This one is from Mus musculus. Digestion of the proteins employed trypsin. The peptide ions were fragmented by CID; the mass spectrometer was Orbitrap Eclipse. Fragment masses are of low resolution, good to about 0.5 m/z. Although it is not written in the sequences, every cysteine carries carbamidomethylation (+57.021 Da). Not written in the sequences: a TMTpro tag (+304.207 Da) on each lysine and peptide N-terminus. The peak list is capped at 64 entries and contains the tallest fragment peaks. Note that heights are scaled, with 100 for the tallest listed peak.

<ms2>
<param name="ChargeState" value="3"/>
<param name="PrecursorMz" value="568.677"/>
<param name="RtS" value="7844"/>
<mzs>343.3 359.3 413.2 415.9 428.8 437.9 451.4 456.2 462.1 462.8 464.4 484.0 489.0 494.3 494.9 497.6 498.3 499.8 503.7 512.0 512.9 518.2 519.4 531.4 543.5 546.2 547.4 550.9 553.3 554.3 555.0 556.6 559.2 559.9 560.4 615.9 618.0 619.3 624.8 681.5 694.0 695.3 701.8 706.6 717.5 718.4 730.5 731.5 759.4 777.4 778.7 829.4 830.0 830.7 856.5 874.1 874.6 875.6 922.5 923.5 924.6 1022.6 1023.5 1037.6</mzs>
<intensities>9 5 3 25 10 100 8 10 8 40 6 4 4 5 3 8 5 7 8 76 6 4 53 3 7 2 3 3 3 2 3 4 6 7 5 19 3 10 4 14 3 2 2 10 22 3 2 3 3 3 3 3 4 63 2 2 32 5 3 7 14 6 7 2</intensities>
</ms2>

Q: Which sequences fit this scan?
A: LLWLPASYLPAR
Conf.: very strong

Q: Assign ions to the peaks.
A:
y3+ 343.3
b4++ 415.9
y8-H2O++ 428.8
y8++ 437.9
y4+ 456.2
y9++ 494.3
b2+ 531.4
b8-H2O++ 615.9
y5+ 619.3
b9++ 681.5
y6+ 706.6
b3+ 717.5
b3+ iso1 718.4
y7+ 777.4
b4+ 830.7
y8+ 874.6
y8+ iso1 875.6

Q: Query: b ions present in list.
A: b2, b3, b4 and b9.

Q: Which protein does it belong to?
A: Retinol dehydrogenase 5 (Rdh5, O55240), residues 289 to 300.

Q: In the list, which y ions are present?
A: y3, y4, y5, y6, y7, y8 and y9.